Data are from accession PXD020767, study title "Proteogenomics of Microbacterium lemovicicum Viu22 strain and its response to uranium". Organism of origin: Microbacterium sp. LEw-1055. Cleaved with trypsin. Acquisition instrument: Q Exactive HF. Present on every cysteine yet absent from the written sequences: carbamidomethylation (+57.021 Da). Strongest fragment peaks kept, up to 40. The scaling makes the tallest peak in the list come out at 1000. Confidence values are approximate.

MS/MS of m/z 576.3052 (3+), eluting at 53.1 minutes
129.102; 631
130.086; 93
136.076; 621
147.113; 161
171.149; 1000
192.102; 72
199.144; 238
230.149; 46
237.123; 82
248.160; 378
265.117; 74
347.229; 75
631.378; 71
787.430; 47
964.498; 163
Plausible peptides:
1. VVYTGDKGFEGNIVTK (highly likely)
PTMs: none
Chemical formula: C78H123N19O25
Monoisotopic mass: 1725.8938 Da
Intensity explained: 92%
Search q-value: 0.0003
Interpreted peaks:
  171.149 a2
  129.102 y1-H2O
  136.076 imm. Y
  248.160 y2
  199.144 b2
  147.113 y1
  130.086 y1-NH3
  237.123 YT-CO internal
  347.229 y3
  265.117 YT internal
  631.378 y6
  230.149 y2-H2O